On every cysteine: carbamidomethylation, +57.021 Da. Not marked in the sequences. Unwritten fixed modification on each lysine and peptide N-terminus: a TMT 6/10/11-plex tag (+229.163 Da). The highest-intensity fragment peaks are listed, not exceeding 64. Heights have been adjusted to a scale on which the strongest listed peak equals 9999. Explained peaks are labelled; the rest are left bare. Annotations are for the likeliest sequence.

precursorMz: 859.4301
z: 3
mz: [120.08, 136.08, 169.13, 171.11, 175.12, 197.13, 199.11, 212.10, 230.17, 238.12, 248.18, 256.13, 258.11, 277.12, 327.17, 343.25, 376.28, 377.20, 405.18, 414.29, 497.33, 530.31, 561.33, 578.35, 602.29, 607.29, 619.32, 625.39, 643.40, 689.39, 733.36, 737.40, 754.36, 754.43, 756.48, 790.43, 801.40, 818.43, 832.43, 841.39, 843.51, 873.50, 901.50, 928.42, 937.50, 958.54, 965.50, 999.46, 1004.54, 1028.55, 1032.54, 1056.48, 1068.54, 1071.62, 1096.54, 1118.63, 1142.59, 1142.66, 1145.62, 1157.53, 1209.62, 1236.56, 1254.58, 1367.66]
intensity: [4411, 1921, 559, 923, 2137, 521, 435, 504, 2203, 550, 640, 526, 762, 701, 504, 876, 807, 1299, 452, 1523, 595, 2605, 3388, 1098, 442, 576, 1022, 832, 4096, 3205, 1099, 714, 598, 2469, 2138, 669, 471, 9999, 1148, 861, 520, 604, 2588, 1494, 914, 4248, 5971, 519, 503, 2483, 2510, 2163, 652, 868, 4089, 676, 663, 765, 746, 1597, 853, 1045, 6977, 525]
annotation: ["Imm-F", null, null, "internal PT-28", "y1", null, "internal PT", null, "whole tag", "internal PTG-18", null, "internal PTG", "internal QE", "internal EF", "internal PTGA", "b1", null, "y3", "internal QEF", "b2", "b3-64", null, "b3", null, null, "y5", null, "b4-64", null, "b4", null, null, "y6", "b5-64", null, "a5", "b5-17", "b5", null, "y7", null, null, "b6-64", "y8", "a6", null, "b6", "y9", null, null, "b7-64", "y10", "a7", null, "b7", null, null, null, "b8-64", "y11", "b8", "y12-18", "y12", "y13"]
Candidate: LAM(ox)QEFMILPTGASSFTEAMR
Posterior probability: 0.99
Cleavages seen: 18 of 20; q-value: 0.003; Order not fixed by the main ion series: T17-E18, A19-M20

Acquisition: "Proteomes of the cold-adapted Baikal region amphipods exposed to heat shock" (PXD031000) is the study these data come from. Sample conditions: organism: Eulimnogammarus verrucosus; material: whole body; mixed conditions: heat shock (24.6 °C, 24 h), control 6 °C before and after exposition, pooled reference. enzyme=trypsin. MS used: Q Exactive. Peaks come from MaxQuant's processed lists, in which most multiply charged fragments are given as 1+.